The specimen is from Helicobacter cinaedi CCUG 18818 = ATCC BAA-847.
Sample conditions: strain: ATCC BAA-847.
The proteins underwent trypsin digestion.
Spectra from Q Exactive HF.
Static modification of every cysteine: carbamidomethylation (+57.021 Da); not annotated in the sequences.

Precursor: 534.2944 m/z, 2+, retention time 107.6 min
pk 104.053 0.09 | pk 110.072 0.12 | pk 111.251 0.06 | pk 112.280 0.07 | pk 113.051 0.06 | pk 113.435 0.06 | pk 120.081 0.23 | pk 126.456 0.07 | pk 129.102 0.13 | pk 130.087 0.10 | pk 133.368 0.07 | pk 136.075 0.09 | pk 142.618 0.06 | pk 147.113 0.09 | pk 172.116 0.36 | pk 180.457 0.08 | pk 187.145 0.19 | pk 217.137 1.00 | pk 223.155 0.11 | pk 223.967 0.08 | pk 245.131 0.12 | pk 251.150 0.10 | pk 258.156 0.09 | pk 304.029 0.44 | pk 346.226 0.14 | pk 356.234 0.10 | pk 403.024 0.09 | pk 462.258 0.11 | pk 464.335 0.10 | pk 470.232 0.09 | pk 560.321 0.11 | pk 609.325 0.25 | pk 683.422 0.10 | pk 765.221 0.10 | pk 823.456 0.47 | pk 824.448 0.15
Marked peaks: 147.113 -> y1 +K, 462.258 -> y4 +DSI, 609.325 -> y5 +F, 823.456 -> y7 +TL, 245.131 -> b2 +MI, 129.102 -> y1-H2O, 130.087 -> y1-NH3, 217.137 -> a2, 104.053 -> M immonium, 120.081 -> F immonium
Best hit: MITLFDSIK
Confidence: almost certain
Formula: C49H82N10O14S; Precursor error: +0.9 ppm; Explained intensity: 46%; Bond coverage: 4 of 8; Observed mass: 1066.574 Da